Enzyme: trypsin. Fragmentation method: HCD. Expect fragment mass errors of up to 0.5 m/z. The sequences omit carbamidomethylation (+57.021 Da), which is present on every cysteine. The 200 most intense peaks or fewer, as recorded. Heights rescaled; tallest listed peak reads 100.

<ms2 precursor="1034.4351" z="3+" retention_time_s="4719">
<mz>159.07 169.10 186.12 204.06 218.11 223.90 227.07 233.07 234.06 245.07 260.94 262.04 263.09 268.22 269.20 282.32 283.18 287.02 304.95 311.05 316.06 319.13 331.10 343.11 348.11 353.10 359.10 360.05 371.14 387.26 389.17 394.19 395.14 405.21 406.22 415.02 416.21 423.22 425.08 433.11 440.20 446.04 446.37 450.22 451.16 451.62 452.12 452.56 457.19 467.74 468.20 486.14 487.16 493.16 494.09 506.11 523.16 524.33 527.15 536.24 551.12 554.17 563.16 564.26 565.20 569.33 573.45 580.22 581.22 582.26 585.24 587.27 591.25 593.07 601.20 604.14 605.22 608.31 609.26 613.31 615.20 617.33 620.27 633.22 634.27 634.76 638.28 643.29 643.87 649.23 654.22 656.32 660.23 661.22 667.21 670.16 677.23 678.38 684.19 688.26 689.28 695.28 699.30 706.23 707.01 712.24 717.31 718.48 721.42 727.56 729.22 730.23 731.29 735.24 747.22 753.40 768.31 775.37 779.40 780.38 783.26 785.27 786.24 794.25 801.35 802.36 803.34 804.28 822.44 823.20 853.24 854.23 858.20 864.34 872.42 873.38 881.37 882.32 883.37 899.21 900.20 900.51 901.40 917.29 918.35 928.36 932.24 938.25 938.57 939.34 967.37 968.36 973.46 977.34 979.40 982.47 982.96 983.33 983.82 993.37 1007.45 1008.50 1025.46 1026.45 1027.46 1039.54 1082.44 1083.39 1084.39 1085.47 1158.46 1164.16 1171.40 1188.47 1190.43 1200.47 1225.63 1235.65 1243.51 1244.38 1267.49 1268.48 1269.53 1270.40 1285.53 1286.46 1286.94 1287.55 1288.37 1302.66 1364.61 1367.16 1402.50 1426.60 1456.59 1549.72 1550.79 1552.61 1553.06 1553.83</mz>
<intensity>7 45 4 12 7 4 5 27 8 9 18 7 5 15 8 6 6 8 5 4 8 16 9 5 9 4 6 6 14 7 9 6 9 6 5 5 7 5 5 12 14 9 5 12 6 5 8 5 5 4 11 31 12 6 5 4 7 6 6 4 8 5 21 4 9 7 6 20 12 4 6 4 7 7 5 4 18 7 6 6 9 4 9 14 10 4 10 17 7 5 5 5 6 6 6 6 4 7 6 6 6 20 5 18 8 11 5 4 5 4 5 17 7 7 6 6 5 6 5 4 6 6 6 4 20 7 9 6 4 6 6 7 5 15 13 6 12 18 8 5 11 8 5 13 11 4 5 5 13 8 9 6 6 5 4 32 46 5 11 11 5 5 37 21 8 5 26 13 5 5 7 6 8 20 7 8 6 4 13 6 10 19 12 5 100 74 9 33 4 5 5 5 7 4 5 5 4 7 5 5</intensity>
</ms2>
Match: STCGSYFNPGSEDFPAVPYSGWDFNDGK [confident]
PTMs: only the fixed ones | Explained intensity: 28% | Cleavages seen: 16 of 27 | Neutral mass: 3100.283 Da | Order taken from the database: S1-S5, Y6-F7, P9-S11, E12-D13, P15-V17, G27-K28
What each peak is: immonium W = 159.07; y_2 = 204.06; y_3 = 319.13; b_3-H2O = 331.10; y_6++ = 348.11; y_4 = 433.11; b_5 = 493.16; y_5 = 580.22; b_6-H2O = 638.28; y_11++ = 643.29; y_6-H2O = 677.23; y_6 = 695.28; b_7-H2O = 785.27; b_7 = 803.34; b_7 isotope = 804.28; y_7-NH3 = 864.34; y_7 = 881.37; b_8 = 917.29; y_9 = 1025.46; y_9 isotope = 1026.45; b_20++ = 1082.44; b_11 = 1158.46; y_10 = 1188.47; y_11-H2O = 1267.49; y_11-NH3 = 1268.48; y_11-NH3 isotope = 1269.53; y_11 = 1285.53; y_11 isotope = 1286.46; b_13 = 1402.50; y_14 = 1552.61